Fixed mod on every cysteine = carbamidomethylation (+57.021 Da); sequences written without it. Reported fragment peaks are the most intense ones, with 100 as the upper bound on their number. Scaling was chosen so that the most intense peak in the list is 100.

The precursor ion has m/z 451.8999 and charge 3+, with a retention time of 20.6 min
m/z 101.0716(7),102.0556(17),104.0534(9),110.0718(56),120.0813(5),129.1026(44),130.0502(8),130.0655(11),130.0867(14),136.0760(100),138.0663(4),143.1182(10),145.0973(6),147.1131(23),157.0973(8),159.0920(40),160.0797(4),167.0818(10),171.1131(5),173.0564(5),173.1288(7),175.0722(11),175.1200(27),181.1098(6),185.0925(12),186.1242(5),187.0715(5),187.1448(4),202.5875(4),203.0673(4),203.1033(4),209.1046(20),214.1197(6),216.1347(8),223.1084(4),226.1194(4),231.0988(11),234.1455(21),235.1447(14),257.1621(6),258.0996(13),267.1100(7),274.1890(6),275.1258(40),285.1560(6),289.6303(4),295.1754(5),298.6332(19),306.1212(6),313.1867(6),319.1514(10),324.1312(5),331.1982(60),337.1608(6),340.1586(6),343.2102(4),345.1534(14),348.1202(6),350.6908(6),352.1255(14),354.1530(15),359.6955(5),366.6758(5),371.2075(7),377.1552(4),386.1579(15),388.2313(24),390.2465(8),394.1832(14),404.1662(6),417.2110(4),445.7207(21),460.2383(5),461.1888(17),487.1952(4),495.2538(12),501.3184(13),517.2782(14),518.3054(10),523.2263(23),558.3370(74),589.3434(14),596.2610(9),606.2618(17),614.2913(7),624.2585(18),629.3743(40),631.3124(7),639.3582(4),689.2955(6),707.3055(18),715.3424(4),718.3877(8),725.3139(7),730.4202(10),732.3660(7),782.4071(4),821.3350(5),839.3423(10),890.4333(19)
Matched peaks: 175.1200 y1 +R | 274.1890 y2 +V | 388.2313 y3 +N | 501.3184 y4 +I | 558.3370 y5 +G | 629.3743 y6 +A | 730.4202 y7 +T | 209.1046 b2 +HA | 337.1608 b3 +Q | 394.1832 b4 +G | 523.2263 b5 +E | 725.3139 b7 +TT | 257.1621 y2-NH3 | 371.2075 y3-NH3 | 319.1514 b3-H2O | 160.0797 b3-H2O++ | 377.1552 b4-NH3 | 606.2618 b6-H2O | 707.3055 b7-H2O | 354.1530 b7-H2O++ | 181.1098 a2 | 285.1560 internal GIN | 101.0716 Imm-Q | 102.0556 Imm-E | 110.0718 Imm-H
Putative peptide: HAQGETTAGINVR [secure, 99%]
Formula: C55H92N20O20
Mass error: -1.3 ppm
Explained intensity: 33%
Protein: T-complex protein 1 subunit delta (DPMN_101754, A0A9D4LKH8)
Further peaks fit a co-eluting peptide: HHEGYTNWPSK [z=3] - 147.1131 y1 | 234.1455 y2 | 275.1258 b2 | 331.1982 y3 | 404.1662 b3 | 461.1888 b4 | 517.2782 y4 | 624.2585 b5 | 732.3660 y6 | 839.3423 b7

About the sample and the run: Sample origin: Dreissena rostriformis bugensis. Sample details: material: digestive gland. Digest: trypsin. The measurements were made on Q Exactive HF-X.